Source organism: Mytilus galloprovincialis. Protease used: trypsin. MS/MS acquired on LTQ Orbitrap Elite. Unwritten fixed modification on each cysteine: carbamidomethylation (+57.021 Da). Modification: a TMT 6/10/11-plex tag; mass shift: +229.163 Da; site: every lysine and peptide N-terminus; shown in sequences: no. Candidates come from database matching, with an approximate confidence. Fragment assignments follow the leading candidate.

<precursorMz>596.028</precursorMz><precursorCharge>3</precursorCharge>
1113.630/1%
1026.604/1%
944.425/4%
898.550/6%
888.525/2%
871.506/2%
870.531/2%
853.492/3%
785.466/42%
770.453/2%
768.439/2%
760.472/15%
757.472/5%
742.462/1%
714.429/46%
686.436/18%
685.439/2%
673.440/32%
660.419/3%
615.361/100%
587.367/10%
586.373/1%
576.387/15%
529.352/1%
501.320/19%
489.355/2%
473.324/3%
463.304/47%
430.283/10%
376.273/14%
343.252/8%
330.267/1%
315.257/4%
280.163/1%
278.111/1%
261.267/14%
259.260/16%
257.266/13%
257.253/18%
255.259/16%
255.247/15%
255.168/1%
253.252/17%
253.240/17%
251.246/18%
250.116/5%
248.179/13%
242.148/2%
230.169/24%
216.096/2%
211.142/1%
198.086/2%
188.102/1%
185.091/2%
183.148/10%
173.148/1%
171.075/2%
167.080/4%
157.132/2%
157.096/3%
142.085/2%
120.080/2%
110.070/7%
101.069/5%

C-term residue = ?
The residue is lysine (K).

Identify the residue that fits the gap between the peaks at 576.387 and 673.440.
The difference is 97.053, which corresponds to proline (P), residue mass 97.053.

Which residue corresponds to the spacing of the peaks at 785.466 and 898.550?
Observed difference: 113.084. Matching residue: leucine or isoleucine (L/I). Residue mass: 113.084.

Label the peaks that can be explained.
mz,ion
376.273,y_1 +K
463.304,y_2 +S
576.387,y_3 +I
673.440,y_4 +P
760.472,y_5 +S
888.525,y_6 +Q
343.252,b_1 +L
430.283,b_2 +S
501.320,b_3 +A
615.361,b_4 +N
714.429,b_5 +V
785.466,b_6 +A
898.550,b_7 +L
1026.604,b_8 +Q
1113.630,b_9 +S
742.462,y_5-H2O
871.506,y_6-NH3
768.439,b_6-NH3
315.257,a_1
473.324,a_3
587.367,a_4
686.436,a_5
757.472,a_6
157.096,internal-SP-CO
167.080,internal-SP-H2O
183.148,internal-PI-CO
185.091,internal-SP
188.102,internal-QS-CO
198.086,internal-QS-H2O
211.142,internal-PI
216.096,internal-QS
242.148,internal-LQ
101.069,imm. Q
230.169,tag ion

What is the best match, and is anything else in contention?
LSANVALQSPISK
Assignment confidence: near certain, 99%
Also possible: none

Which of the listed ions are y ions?
y1, y2, y3, y4, y5 and y6.

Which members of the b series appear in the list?
b1, b2, b3, b4, b5, b6, b7, b8 and b9.

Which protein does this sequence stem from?
VWFD domain-containing protein (MGAL_10B092382A, A0A8B6HNF8), residues 1247 to 1259 (shared; other genes: 1).